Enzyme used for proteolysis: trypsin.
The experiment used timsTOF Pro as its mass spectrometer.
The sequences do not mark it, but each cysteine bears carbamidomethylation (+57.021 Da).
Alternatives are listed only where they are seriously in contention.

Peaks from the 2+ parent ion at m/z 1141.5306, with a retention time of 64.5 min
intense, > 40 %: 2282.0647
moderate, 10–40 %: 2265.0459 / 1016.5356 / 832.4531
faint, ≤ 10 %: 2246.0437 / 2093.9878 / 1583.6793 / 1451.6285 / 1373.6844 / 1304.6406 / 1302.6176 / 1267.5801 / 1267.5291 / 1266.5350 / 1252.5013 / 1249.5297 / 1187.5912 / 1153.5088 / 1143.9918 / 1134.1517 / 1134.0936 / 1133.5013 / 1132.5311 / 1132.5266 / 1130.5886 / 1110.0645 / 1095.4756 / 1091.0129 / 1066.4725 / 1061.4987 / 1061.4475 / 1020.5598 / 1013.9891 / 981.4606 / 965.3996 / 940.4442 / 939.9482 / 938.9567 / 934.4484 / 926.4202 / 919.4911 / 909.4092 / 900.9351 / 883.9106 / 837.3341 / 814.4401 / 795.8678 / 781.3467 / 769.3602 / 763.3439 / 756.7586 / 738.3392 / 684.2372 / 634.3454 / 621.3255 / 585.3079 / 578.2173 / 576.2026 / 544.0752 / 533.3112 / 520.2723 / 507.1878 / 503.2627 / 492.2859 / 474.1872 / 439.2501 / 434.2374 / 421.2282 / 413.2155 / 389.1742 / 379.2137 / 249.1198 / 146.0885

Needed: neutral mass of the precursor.
Multiplying (m/z − 1.00728) by 2 gives a neutral mass of 2281.047 Da.

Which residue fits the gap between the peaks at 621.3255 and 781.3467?
The separation is 160.0212, consistent with cysteine (C) with carbamidomethylation at residue mass 160.0306.

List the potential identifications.
TSAFLTCQADGNPSPTTVTWK
P(correct): 0.90

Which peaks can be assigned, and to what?
precursor+	2282.0647
y9+	1016.5356
y7+	832.4531
y3+	434.2374
b12+ isotope	1267.5291
b12+	1266.5350
precursor-H2O++	1132.5311
b6+	621.3255
b5+	520.2723
y4+	533.3112
y19+	2093.9878
b10+	1095.4756
b7+	781.3467
b8+	909.4092
b7-H2O+	763.3439
y5+	634.3454
y8+	919.4911
y11+	1187.5912
y11-H2O++	585.3079
y13+	1373.6844
b4-H2O+	389.1742
y7-H2O+	814.4401
y10+	1130.5886
b12-NH3+	1249.5297
y20++	1091.0129
y12+	1302.6176

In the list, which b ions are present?
b5, b6, b7, b8, b10 and b12.

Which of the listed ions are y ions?
y3, y4, y5, y7, y8, y9, y10, y11, y12, y13, y19 and y20.

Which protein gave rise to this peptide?
Nectin cell adhesion molecule 3 (LOC113078193, A0A6P6NB81, Carassius auratus), residues 255 to 275; the same sequence is also encoded elsewhere (other genes: 1).

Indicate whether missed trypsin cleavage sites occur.
Zero.